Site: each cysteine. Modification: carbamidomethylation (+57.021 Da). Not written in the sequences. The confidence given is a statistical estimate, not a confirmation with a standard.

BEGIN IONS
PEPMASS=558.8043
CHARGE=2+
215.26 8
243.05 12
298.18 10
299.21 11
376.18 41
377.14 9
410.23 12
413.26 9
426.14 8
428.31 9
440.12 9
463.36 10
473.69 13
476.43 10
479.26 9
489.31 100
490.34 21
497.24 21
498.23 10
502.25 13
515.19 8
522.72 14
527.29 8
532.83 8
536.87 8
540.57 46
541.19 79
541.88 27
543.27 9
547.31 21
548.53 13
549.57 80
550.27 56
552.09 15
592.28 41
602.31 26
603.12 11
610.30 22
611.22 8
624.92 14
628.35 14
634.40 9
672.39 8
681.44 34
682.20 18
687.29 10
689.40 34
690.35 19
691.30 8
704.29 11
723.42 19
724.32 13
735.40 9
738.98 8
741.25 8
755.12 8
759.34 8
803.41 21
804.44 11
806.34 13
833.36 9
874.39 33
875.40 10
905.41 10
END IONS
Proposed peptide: ELANSIINSR
Conf.: 0.99
Mods: none | Chemical formula: C46H81N15O17 | Explained intensity: 46% | Neutral mass: 1115.594 Da
Annotated peaks: 376.18 y3; 489.31 y4; 602.31 y5; 689.40 y6; 803.41 y7; 874.39 y8; 243.05 b2; 428.31 b4; 515.19 b5; 628.35 b6; 672.39 y6-NH3; 410.23 b4-H2O; 497.24 b5-H2O; 610.30 b6-H2O; 723.42 b7-H2O; 215.26 a2; 549.57 p-H2O++; 377.14 y3 M+1; 490.34 y4 M+1; 603.12 y5 M+1; 611.22 b6-H2O M+1; 690.35 y6 M+1; 804.44 y7 M+1; 875.40 y8 M+1

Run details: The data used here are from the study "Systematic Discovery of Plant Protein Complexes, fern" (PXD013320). Biological source: Ceratopteris richardii. The sample: run type: fraction series; material: frond extract; extract: native extract, size exclusion chromatography. For digestion, trypsin was used. Note that the instrument was Orbitrap Fusion. Low-resolution MS/MS; allow 0.5 m/z on fragment masses.